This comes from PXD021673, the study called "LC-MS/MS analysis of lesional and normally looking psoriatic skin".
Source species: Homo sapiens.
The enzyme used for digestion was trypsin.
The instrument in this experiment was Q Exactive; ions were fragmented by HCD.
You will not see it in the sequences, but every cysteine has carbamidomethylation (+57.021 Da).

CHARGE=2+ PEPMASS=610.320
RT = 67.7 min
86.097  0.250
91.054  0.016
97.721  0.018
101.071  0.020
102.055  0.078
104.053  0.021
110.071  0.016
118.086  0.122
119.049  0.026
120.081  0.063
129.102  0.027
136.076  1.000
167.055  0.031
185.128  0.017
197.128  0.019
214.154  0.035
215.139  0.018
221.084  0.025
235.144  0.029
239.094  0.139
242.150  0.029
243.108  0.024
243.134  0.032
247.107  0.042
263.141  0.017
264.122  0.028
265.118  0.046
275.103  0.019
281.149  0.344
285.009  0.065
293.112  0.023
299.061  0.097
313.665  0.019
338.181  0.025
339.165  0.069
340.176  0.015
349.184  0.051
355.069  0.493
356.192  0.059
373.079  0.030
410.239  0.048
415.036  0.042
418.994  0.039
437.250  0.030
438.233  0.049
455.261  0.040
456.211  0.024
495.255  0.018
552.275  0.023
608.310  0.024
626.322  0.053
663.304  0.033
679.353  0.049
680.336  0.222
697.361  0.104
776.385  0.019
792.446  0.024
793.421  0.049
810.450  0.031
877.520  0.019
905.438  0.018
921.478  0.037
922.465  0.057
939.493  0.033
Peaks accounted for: y1 = 118.086, y2 = 281.149, b2 = 242.150, b3 = 356.192, b4 = 455.261, b6 = 626.322, b7 = 697.361, b8 = 810.450, b9 = 939.493, b3-H2O = 338.181, b3-NH3 = 339.165, b4-H2O = 437.250, b4-NH3 = 438.233, b5-NH3 = 495.255, b6-H2O = 608.310, b7-H2O = 679.353, b7-NH3 = 680.336, b8-NH3 = 793.421, b9-H2O = 921.478, b9-NH3 = 922.465, a1 = 101.071, a2 = 214.154, int AL = 185.128, int LE-CO = 215.139, int GNA = 243.108, int LE = 243.134, int EY-CO = 265.118, int EY-H2O = 275.103, int EY = 293.112, imm L/I = 86.097, imm E = 102.055, imm Y = 136.076
Interpretation: QINVGNALEYV (high)
Mods: none; Monoisotopic mass: 1218.6245 Da; Bonds covered: 8 of 10; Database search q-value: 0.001; Organism: Homo sapiens; Peptide ends: one end was not made by the enzyme